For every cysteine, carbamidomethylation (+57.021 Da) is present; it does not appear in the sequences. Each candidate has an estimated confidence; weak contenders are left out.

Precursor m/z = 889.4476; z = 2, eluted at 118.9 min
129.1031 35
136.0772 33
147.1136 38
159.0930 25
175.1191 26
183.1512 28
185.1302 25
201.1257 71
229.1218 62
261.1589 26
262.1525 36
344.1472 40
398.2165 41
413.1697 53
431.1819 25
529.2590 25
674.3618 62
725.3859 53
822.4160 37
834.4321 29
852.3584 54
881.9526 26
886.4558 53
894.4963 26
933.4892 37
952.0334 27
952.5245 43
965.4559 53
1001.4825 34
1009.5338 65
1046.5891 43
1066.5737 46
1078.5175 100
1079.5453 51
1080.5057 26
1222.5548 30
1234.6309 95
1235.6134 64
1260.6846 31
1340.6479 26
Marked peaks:
* 1078.5175 = y8+
* 1234.6309 = y10+
* 201.1257 = a2+
* 674.3618 = y11++
* 229.1218 = b2+
* 852.3584 = y6+
* 413.1697 = b4-H2O+
* 965.4559 = y7+
* 398.2165 = y3+
* 344.1472 = b3+
* 147.1136 = y1+
* 129.1031 = y1-H2O+
* 136.0772 = immonium Y
* 261.1589 = y2+
* 431.1819 = b4+
* 529.2590 = y4+
Best candidate: DLDSLGVLICYMHNK
Estimated confidence: almost certain, 99%
Mods: only the fixed ones
Chemical formula: C77H124N20O24S2
Calculated mass: 1776.8539 Da
Backbone bonds with an ion: 11 of 14
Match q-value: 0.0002
Protein: Acyl-coenzyme A thioesterase 9, mitochondrial (ACOT9, Q9Y305)
Position in protein: 119-133
Species: Homo sapiens
Specificity: one end was not made by the enzyme
Residues the ladder does not order: D1-L2, G6-V7, C10-Y11

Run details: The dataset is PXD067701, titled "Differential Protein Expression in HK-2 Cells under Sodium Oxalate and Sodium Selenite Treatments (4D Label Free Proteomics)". Derived from Homo sapiens. Recorded for this sample: strain: HK-2; material: cells. The protease here was trypsin. Data were collected with HCD fragmentation on Q Exactive.